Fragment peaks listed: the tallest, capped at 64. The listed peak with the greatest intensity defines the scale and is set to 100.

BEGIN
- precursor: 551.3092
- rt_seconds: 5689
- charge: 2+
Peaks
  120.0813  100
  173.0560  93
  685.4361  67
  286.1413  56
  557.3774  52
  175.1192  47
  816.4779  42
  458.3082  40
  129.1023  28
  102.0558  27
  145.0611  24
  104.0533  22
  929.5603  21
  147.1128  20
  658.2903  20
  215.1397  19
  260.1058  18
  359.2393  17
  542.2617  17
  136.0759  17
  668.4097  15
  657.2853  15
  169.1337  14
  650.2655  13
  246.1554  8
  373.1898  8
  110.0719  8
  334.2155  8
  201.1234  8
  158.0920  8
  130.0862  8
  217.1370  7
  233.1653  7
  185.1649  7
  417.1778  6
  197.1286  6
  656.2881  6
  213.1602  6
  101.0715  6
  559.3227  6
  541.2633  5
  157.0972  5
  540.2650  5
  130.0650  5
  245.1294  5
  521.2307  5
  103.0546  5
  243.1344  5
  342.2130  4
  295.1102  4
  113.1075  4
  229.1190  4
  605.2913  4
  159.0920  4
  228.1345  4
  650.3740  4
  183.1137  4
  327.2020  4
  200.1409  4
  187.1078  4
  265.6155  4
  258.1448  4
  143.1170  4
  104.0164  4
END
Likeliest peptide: (carb)-ELMQVVLAR (secure, 99%)
Theoretical neutral mass: 1100.6012 Da | Error: +2.4 ppm | Backbone bonds with an ion: 8 of 8 | Source protein: AP-1 complex subunit sigma-1A (AP1S1, P61966) | Taxon: Homo sapiens | Precursor neutral mass: 1100.604 Da | Residues whose order the peaks leave open: none
What each peak is: b1 = 173.0560, y6 = 685.4361, b2 = 286.1413, y5 = 557.3774, y1 = 175.1192, y7 = 816.4779, y4 = 458.3082, imm. E = 102.0558, a1 = 145.0611, imm. M = 104.0533, y8 = 929.5603, int. MQ = 260.1058, y3 = 359.2393, y6-NH3 = 668.4097, y2 = 246.1554, int. LMQ = 373.1898, y1-NH3 = 158.0920, int. VL-CO = 185.1649, b3 = 417.1778, int. VL = 213.1602, imm. Q = 101.0715, y3-NH3 = 342.2130, int. QV = 228.1345, int. QVV = 327.2020, int. QV-CO = 200.1409, a2 = 258.1448

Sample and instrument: Species sampled: Homo sapiens. Experimental condition: material: kidney tissue; method: LC-MS/MS, Q Exactive HF. Enzyme used for proteolysis: trypsin. Fragmentation by HCD.